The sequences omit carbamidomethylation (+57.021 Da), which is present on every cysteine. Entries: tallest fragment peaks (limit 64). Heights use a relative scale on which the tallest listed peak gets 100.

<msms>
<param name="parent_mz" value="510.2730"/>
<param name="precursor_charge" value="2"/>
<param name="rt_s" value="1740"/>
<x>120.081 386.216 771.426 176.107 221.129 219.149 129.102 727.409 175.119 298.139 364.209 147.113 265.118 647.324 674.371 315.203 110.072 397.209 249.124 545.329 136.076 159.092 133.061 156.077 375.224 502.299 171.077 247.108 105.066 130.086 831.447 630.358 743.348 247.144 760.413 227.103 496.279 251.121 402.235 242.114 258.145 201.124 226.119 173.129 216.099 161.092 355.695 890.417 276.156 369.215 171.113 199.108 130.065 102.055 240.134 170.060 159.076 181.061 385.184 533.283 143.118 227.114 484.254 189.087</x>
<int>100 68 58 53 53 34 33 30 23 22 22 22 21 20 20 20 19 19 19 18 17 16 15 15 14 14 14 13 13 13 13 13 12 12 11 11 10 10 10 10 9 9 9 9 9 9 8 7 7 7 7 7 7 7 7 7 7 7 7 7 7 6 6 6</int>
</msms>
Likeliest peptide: FTPEAVVEK
Reliability: 0.99
Mods: none | Calculated mass: 1018.5335 Da | Residues whose order the peaks leave open: F1-T2, A5-V6
Interpreted peaks: 102.055: imm. E, 120.081: imm. F, 129.102: y1-H2O, 130.086: y1-NH3, 147.113: y1, 221.129: a2, 249.124: b2, 258.145: y2-H2O, 276.156: y2, 298.139: PEA internal, 375.224: y3, 386.216: y7++, 397.209: PEAV internal, 496.279: PEAVV internal, 545.329: y5, 674.371: y6, 771.426: y7

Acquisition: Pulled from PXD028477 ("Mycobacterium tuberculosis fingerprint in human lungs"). Species in the dataset: Homo sapiens and Mycobacterium tuberculosis H37Rv. Proof-of-concept study testing whether pulmonary tuberculosis can be diagnosed from exhaled breath condensate (EBC) by detecting Mycobacterium tuberculosis lipids, lipoarabinomannan and proteins. Label-free proteomics compared individual EBCs from smear-positive adult TB patients and culture- or smear-positive children with healthy adults, healthy children and adults with bacterial pneumonia, and followed some children during anti-TB treatment. Sample conditions: material: exhaled breath condensate; extract: total protein, trypsin digest. Enzyme: trypsin. Spectra from Q Exactive HF-X.